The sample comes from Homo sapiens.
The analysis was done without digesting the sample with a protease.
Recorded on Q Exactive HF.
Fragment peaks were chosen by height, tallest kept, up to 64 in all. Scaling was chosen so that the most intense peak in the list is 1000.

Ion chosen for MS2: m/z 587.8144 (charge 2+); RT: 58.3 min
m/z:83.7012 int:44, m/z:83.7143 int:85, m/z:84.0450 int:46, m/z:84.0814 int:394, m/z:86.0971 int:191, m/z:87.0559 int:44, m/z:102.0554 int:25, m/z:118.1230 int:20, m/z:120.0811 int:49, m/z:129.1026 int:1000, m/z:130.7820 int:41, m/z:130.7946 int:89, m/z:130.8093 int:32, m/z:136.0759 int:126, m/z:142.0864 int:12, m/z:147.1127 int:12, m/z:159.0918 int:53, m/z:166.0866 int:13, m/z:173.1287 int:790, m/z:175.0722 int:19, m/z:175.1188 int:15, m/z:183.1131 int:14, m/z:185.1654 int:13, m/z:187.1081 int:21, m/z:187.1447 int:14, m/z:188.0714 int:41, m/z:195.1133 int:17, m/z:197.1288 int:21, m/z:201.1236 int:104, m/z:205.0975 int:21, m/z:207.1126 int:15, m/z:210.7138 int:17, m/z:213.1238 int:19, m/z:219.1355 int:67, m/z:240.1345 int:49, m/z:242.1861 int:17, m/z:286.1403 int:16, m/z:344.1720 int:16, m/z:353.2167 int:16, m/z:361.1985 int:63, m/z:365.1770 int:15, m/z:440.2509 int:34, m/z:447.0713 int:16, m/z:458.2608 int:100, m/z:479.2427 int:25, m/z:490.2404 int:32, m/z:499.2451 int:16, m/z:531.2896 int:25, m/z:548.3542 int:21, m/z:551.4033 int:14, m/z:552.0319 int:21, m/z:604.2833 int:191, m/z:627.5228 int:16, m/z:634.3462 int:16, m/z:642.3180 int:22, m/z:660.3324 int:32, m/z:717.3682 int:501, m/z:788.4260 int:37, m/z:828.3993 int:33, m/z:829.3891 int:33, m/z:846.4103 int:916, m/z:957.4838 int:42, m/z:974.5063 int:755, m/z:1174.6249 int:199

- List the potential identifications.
  * SIKELNERW | 0.99

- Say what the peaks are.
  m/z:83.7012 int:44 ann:none, m/z:83.7143 int:85 ann:none, m/z:84.0450 int:46 ann:immonium E-H2O, m/z:84.0814 int:394 ann:immonium K-NH3, m/z:86.0971 int:191 ann:immonium L/I, m/z:87.0559 int:44 ann:immonium N, m/z:102.0554 int:25 ann:immonium E, m/z:118.1230 int:20 ann:none, m/z:120.0811 int:49 ann:none, m/z:129.1026 int:1000 ann:none, m/z:130.7820 int:41 ann:none, m/z:130.7946 int:89 ann:none, m/z:130.8093 int:32 ann:none, m/z:136.0759 int:126 ann:none, m/z:142.0864 int:12 ann:none, m/z:147.1127 int:12 ann:none, m/z:159.0918 int:53 ann:immonium W, m/z:166.0866 int:13 ann:none, m/z:173.1287 int:790 ann:a2, m/z:175.0722 int:19 ann:none, m/z:175.1188 int:15 ann:none, m/z:183.1131 int:14 ann:b2-H2O, m/z:185.1654 int:13 ann:none, m/z:187.1081 int:21 ann:none, m/z:187.1447 int:14 ann:none, m/z:188.0714 int:41 ann:none, m/z:195.1133 int:17 ann:none, m/z:197.1288 int:21 ann:none, m/z:201.1236 int:104 ann:b2, m/z:205.0975 int:21 ann:y1, m/z:207.1126 int:15 ann:none, m/z:210.7138 int:17 ann:none, m/z:213.1238 int:19 ann:none, m/z:219.1355 int:67 ann:none, m/z:240.1345 int:49 ann:none, m/z:242.1861 int:17 ann:IK internal, m/z:286.1403 int:16 ann:none, m/z:344.1720 int:16 ann:y2-NH3, m/z:353.2167 int:16 ann:none, m/z:361.1985 int:63 ann:y2, m/z:365.1770 int:15 ann:none, m/z:440.2509 int:34 ann:b4-H2O, m/z:447.0713 int:16 ann:none, m/z:458.2608 int:100 ann:b4, m/z:479.2427 int:25 ann:y7-NH3^2, m/z:490.2404 int:32 ann:y3, m/z:499.2451 int:16 ann:none, m/z:531.2896 int:25 ann:none, m/z:548.3542 int:21 ann:none, m/z:551.4033 int:14 ann:none, m/z:552.0319 int:21 ann:none, m/z:604.2833 int:191 ann:y4, m/z:627.5228 int:16 ann:none, m/z:634.3462 int:16 ann:none, m/z:642.3180 int:22 ann:none, m/z:660.3324 int:32 ann:none, m/z:717.3682 int:501 ann:y5, m/z:788.4260 int:37 ann:none, m/z:828.3993 int:33 ann:y6-H2O, m/z:829.3891 int:33 ann:y6-NH3, m/z:846.4103 int:916 ann:y6, m/z:957.4838 int:42 ann:y7-NH3, m/z:974.5063 int:755 ann:y7, m/z:1174.6249 int:199 ann:precursor

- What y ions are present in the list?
  y1, y2, y3, y4, y5, y6 and y7.